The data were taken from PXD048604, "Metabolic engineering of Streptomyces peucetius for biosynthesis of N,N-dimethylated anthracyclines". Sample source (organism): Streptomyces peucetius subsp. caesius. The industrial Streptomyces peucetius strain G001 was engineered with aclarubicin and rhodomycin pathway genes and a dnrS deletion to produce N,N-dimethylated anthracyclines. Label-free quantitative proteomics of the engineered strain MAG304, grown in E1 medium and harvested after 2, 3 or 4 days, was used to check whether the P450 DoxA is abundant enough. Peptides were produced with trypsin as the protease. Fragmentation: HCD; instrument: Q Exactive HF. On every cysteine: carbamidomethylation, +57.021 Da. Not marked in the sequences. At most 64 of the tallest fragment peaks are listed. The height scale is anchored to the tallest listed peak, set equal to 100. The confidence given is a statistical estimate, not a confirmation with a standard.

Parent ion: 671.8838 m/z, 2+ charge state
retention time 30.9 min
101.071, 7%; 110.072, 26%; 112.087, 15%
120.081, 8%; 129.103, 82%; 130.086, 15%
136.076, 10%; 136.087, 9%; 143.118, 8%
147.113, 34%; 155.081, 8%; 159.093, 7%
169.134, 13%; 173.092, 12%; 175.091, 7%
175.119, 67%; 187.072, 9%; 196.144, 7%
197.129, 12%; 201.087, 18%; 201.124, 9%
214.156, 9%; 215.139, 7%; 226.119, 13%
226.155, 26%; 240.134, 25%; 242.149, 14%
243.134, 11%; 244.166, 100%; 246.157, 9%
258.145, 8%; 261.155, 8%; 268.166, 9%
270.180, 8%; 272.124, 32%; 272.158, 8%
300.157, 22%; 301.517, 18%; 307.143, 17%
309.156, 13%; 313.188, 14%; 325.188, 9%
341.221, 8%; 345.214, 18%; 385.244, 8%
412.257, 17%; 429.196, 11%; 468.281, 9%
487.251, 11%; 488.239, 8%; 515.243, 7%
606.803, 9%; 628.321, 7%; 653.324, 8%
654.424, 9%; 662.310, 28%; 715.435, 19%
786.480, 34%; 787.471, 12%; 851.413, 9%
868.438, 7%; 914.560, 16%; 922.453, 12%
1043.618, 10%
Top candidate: ADLEKAGITVTPK
Confidence in the match: 0.99
PTMs: none
Elemental formula: C59H103N15O20
Monoisotopic mass: 1341.7504 Da
Cleavages seen: 8 of 12
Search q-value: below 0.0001
Measured neutral mass: 1341.753 Da
Interpreted peaks:
101.071, 7% (unknown); 110.072, 26% (unknown); 112.087, 15% (unknown)
120.081, 8% (unknown); 129.103, 82% (y1-H2O); 130.086, 15% (y1-NH3)
136.076, 10% (unknown); 136.087, 9% (unknown); 143.118, 8% (unknown)
147.113, 34% (y1); 155.081, 8% (unknown); 159.093, 7% (unknown)
169.134, 13% (unknown); 173.092, 12% (unknown); 175.091, 7% (unknown)
175.119, 67% (unknown); 187.072, 9% (b2); 196.144, 7% (unknown)
197.129, 12% (unknown); 201.087, 18% (unknown); 201.124, 9% (unknown)
214.156, 9% (unknown); 215.139, 7% (unknown); 226.119, 13% (unknown)
226.155, 26% (y2-H2O); 240.134, 25% (unknown); 242.149, 14% (internal AGI)
243.134, 11% (unknown); 244.166, 100% (y2); 246.157, 9% (unknown)
258.145, 8% (unknown); 261.155, 8% (unknown); 268.166, 9% (unknown)
270.180, 8% (unknown); 272.124, 32% (unknown); 272.158, 8% (a3)
300.157, 22% (b3); 301.517, 18% (unknown); 307.143, 17% (unknown)
309.156, 13% (unknown); 313.188, 14% (unknown); 325.188, 9% (unknown)
341.221, 8% (unknown); 345.214, 18% (y3); 385.244, 8% (unknown)
412.257, 17% (unknown); 429.196, 11% (b4); 468.281, 9% (unknown)
487.251, 11% (unknown); 488.239, 8% (unknown); 515.243, 7% (unknown)
606.803, 9% (unknown); 628.321, 7% (b6); 653.324, 8% (unknown)
654.424, 9% (unknown); 662.310, 28% (unknown); 715.435, 19% (y7)
786.480, 34% (y8); 787.471, 12% (unknown); 851.413, 9% (unknown)
868.438, 7% (unknown); 914.560, 16% (y9); 922.453, 12% (unknown)
1043.618, 10% (y10)